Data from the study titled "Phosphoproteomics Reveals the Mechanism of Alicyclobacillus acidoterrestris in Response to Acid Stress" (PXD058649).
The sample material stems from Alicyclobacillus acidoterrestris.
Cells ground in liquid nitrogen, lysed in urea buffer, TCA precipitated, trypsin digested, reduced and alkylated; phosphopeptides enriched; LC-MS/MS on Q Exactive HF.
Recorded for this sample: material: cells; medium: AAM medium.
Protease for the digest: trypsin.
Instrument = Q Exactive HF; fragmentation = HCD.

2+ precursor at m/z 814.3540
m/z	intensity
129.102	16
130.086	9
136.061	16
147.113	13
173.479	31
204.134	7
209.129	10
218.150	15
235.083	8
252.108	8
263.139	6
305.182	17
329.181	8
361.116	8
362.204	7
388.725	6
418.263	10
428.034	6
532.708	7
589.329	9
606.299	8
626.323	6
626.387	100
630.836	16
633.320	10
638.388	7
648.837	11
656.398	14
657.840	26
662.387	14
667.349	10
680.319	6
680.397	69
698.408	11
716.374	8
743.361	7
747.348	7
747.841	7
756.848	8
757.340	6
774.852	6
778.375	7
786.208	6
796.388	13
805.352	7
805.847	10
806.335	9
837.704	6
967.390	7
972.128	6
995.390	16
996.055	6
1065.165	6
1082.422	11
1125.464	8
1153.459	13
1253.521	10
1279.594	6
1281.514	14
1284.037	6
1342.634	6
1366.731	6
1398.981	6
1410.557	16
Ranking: {"DTDRDNFMSAQEAK": 0.99}
Mods: none | Precursor error: -0.6 ppm | Order taken from the database: T2-M8
Assignments:
- y1, 147.113
- y2, 218.150
- y6, 633.320
- y13^2, 756.848
- b8, 995.390
- b9, 1082.422
- b10, 1153.459
- b11, 1281.514
- b12, 1410.557
- y1-H2O, 129.102
- y1-NH3, 130.086
- y3-H2O, 329.181
- y13-H2O^2, 747.841
- b9-H2O^2, 532.708
- a8, 967.390
- a10, 1125.464
- a11, 1253.521
- precursor-H2O^2, 805.352
- precursor-NH3^2, 805.847